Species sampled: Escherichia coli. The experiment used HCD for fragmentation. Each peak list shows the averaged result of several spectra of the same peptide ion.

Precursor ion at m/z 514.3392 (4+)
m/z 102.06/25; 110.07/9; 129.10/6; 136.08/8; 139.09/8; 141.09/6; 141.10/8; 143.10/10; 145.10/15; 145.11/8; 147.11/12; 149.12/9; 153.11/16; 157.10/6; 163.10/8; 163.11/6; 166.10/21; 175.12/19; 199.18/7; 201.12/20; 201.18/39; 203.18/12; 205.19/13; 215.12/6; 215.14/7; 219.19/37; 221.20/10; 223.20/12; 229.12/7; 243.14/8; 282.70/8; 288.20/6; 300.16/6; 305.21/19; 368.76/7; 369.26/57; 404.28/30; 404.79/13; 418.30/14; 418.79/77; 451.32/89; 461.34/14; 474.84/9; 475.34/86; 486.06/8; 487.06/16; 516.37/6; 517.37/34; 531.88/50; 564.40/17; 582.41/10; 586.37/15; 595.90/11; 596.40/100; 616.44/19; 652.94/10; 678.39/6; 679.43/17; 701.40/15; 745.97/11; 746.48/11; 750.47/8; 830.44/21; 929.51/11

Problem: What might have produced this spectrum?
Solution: [iTRAQ8plex]-K[iTRAQ8plex]VLLEIADLK[iTRAQ8plex], probability 99%

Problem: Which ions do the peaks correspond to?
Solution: {"Imm-E": 102.06, "internal-DL-CO": 201.12, "internal-LE-CO": 215.14, "internal-DL": 229.12, "internal-LE": 243.14, "y2++": 282.70, "internal-IAD": 300.16, "whole tag": 305.21, "b1++": 369.26, "b2++": 418.79, "y1+": 451.32, "b3++": 475.34, "b4++": 531.88, "y2+": 564.40, "b5++": 596.40, "b6++": 652.94, "y3+": 679.43, "b8++": 745.97, "b8++ isotope": 746.48, "y4+": 750.47}

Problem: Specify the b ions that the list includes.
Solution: b1, b2, b3, b4, b5, b6 and b8.

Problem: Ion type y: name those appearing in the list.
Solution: y1, y2, y3 and y4.

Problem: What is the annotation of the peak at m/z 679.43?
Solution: The peak at m/z 679.43 is assigned to y3+, which represents the last 3 residues (DLK), charge 1+.